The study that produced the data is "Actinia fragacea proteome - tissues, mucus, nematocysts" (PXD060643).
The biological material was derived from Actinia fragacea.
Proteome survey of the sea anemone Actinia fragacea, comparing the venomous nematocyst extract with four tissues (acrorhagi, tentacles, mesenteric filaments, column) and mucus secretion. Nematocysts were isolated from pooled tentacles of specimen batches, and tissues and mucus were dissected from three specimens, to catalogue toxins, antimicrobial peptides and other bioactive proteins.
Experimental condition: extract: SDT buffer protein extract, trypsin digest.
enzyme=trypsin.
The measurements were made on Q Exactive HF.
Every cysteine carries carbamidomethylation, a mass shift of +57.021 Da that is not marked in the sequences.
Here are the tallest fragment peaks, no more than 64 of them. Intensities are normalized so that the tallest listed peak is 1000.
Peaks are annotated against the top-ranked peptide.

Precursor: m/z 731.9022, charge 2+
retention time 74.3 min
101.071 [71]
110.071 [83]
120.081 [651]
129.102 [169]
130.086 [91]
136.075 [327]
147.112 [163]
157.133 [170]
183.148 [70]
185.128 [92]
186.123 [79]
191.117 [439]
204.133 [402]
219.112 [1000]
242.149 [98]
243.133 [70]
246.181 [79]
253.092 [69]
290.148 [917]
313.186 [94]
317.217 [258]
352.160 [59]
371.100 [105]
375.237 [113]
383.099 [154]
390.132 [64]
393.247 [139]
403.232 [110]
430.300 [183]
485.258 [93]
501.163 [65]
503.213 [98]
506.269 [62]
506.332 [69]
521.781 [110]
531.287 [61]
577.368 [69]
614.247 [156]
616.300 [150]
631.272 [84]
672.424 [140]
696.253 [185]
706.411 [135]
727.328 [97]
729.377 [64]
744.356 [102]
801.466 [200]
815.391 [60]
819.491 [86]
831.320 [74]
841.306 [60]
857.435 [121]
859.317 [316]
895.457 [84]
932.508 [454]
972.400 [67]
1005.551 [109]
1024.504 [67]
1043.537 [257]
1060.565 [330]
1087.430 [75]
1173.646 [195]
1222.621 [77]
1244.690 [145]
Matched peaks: y1 = 147.112; y2 = 204.133; y3 = 317.217; y4 = 430.300; y6 = 672.424; y7 = 801.466; y8 = 932.508; y9 = 1060.565; y10 = 1173.646; y11 = 1244.690; b2 = 219.112; b3 = 290.148; b4 = 403.232; b5 = 531.287; y1-H2O = 129.102; y1-NH3 = 130.086; y2-H2O = 186.123; y9-NH3 = 1043.537; y9-H2O 2+ = 521.781; a2 = 191.117; a4 = 375.237; internal AL-CO = 157.133; internal AL = 185.128; internal LQ = 242.149; internal EL = 243.133; internal ALQ = 313.186; internal MEE = 390.132; internal EELL = 485.258; internal MEEL = 503.213; imm(Q) = 101.071; imm(F) = 120.081
Ranking:
1. FAALQMEELLIGK 0.99
Chemical formula: C67H111N15O19S; Calculated monoisotopic mass: 1461.7901 Da; Bond coverage: 10 of 12; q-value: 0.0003; From protein: Uncharacterized protein LOC116298201 (LOC116298201, A0A6P8I1M4); Observed mass: 1461.790 Da